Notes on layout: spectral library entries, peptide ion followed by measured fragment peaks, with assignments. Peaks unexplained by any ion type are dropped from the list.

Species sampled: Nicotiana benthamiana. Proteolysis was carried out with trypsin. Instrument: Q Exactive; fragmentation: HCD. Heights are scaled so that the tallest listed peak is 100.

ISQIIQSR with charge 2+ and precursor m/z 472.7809
#1 158.092/16 "y1-NH3"
#2 173.129/28 "a2"
#3 175.119/80 "y1"
#4 183.113/13 "b2-H2O"
#5 201.124/28 "b2"
#6 262.151/29 "y2"
#7 301.187/35 "a3"
#8 311.171/18 "b3-H2O"
#9 329.182/16 "b3"
#10 363.716/21 "y6-H2O 2+"
#11 390.209/32 "y3"
#12 503.293/90 "y4"
#13 616.379/93 "y5"
#14 727.415/14 "y6-NH3"
#15 744.434/55 "y6"
#16 831.470/100 "y7"
Match confidence: 0.99

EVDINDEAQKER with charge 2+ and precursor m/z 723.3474
#1 158.092/7 "y1-NH3"
#2 175.118/36 "y1"
#3 201.123/77 "a2"
#4 211.108/19 "b2-H2O"
#5 229.118/17 "b2"
#6 304.162/14 "y2"
#7 326.134/43 "b3-H2O"
#8 344.145/38 "b3"
#9 432.258/9 "y3"
#10 439.222/5 "b4-H2O"
#11 495.237/19 "y8 2+"
#12 551.782/22 "y9 2+"
#13 560.312/11 "y4"
#14 609.294/40 "y10 2+"
#15 631.353/18 "y5"
#16 668.283/6 "b6-H2O"
#17 714.340/31 "parent-H2O 2+"
#18 760.385/24 "y6"
#19 875.418/35 "y7"
#20 972.441/23 "y8-NH3"
#21 989.460/100 "y8"
#22 1102.551/29 "y9"
#23 1200.548/9 "y10-NH3"
#24 1217.575/58 "y10"
Match confidence: 0.99

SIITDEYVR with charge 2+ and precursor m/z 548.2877
#1 158.092/5 "y1-NH3"
#2 173.128/100 "a2"
#3 175.119/21 "y1"
#4 187.144/8 "int IT-CO"
#5 197.128/9 "int IT-H2O"
#6 201.123/40 "b2"
#7 215.138/8 "int IT"
#8 274.187/3 "y2"
#9 314.208/3 "b3"
#10 437.251/5 "y3"
#11 566.293/25 "y4"
#12 681.318/28 "y5"
#13 782.366/83 "y6"
#14 877.444/4 "y7-H2O"
#15 895.450/90 "y7"
Match confidence: 0.99

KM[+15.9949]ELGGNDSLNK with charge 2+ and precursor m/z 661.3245
#1 212.139/17 "b2-CH4SO"
#2 228.134/6 "int LN"
#3 244.129/20 "y2-NH3"
#4 261.156/39 "y2"
#5 276.137/8 "b2"
#6 277.085/6 "int M[+15.9949]E"
#7 341.181/6 "b3-CH4SO"
#8 374.240/5 "y3"
#9 390.168/6 "int M[+15.9949]EL"
#10 454.264/6 "b4-CH4SO"
#11 461.273/19 "y4"
#12 518.264/7 "b4"
#13 597.283/6 "y11 2+"
#14 629.326/100 "parent-CH4SO 2+"
#15 652.813/16 "parent-NH3 2+"
#16 690.344/5 "y6"
#17 747.358/9 "y7"
#18 787.364/6 "y8-NH3"
#19 797.375/10 "b8-CH4SO"
#20 804.385/50 "y8"
#21 861.376/11 "b8"
#22 884.408/8 "b9-CH4SO"
#23 917.466/23 "y9"
#24 930.397/7 "b9-H2O"
#25 948.410/9 "b9"
#26 997.491/12 "b10-CH4SO"
#27 1028.490/9 "y10-H2O"
#28 1046.510/47 "y10"
#29 1061.490/12 "b10"
#30 1129.555/29 "y11-CH4SO"
#31 1175.525/8 "b11"
#32 1193.555/24 "y11"
Match confidence: 0.99

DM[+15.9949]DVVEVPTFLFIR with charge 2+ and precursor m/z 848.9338
#1 175.119/11 "y1"
#2 197.128/3 "int VP"
#3 199.071/3 "b2-CH4SO"
#4 201.122/5 "int VE-CO"
#5 215.101/3 "int DV"
#6 229.117/4 "int VE"
#7 263.069/30 "b2"
#8 288.203/3 "y2"
#9 314.098/7 "b3-CH4SO"
#10 360.087/6 "b3-H2O"
#11 362.137/7 "int M[+15.9949]DV"
#12 378.096/65 "b3"
#13 435.272/6 "y3"
#14 449.169/33 "a4"
#15 459.152/3 "b4-H2O"
#16 477.163/34 "b4"
#17 548.240/5 "a5"
#18 548.358/3 "y4"
#19 576.232/9 "b5"
#20 677.283/3 "a6"
#21 687.266/4 "b6-H2O"
#22 705.276/10 "b6"
#23 876.499/3 "y7-NH3"
#24 893.522/100 "y7"
#25 992.594/35 "y8"
#26 1121.633/59 "y9"
#27 1220.702/72 "y10"
#28 1434.804/13 "y12"
Match confidence: 0.99

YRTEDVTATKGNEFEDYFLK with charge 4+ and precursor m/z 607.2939
#1 201.124/7 "int VT"
#2 230.149/6 "int TK"
#3 260.196/12 "y2"
#4 333.149/7 "b5 2+"
#5 407.265/9 "y3"
#6 433.207/6 "b7 2+"
#7 550.261/10 "b4"
#8 570.333/11 "y4"
#9 665.288/100 "b5"
#10 685.355/19 "y5"
#11 695.339/11 "y11 2+"
#12 733.345/12 "b13 2+"
#13 745.858/13 "y12 2+"
#14 764.357/36 "b6"
#15 781.378/14 "y13 2+"
#16 796.387/5 "y6-H2O"
#17 814.396/25 "y6"
#18 831.904/15 "y14 2+"
#19 832.406/18 "y14 2+ M+1"
#20 847.389/6 "b7-H2O"
#21 865.403/5 "b7"
#22 936.444/6 "b8"
#23 961.468/10 "y7"
#24 1037.482/8 "b9"
#25 1261.573/16 "y10"
Match confidence: 0.99